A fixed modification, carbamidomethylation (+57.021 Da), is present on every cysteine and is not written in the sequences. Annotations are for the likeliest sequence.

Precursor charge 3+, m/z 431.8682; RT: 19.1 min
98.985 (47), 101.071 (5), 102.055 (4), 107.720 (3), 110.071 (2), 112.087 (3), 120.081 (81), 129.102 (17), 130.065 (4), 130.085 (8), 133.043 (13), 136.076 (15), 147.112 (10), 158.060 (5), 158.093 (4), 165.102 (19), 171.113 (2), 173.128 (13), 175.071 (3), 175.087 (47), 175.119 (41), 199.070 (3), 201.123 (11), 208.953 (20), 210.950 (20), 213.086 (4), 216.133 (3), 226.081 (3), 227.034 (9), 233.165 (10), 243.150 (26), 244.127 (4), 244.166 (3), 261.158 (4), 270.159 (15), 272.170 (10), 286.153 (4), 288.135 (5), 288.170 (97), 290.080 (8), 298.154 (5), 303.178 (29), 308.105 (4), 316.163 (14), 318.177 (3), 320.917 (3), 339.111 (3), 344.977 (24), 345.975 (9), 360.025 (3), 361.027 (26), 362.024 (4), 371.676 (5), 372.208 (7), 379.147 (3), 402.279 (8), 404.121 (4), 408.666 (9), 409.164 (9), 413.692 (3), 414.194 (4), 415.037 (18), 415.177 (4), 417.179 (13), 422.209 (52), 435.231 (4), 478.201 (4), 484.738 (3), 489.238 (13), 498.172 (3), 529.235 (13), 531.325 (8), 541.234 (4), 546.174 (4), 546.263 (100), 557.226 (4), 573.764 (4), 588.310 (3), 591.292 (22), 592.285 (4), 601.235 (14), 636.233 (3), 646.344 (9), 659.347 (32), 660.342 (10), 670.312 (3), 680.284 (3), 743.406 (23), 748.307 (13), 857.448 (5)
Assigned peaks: 102.055 (Imm-E); 112.087 (Imm-R-NH3); 120.081 (Imm-F); 133.043 (Imm-C(cam)); 158.093 (y1-NH3); 175.119 (y1); 308.105 (b2); 372.208 (y6^2+); 402.279 (y3); 484.738 (y8-H2O^2+); 531.325 (y4); 573.764 (y9^2+); 646.344 (y5); 743.406 (y6); 857.448 (y7)
Candidate peptides:
#1 FCENPDEVKR (secure)
Modifications: only the fixed ones; Formula: C54H84N16O19S; Precursor error: +0.6 ppm; Organism: Homo sapiens; Order not fixed by the main ion series: V8-K9

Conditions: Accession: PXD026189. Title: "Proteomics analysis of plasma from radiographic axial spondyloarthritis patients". The sample under study is from Homo sapiens. Plasma depleted of six abundant proteins (Hu6 affinity cartridge), short SDS-PAGE migration, single band excised, trypsin digestion, label-free LC-MS/MS on Q Exactive HF. Recorded for this sample: material: depleted plasma; time: baseline; treatment: none (pre-treatment); clinical group: axial spondyloarthritis, responder. Proteolytic enzyme: trypsin. Source instrument: Q Exactive HF.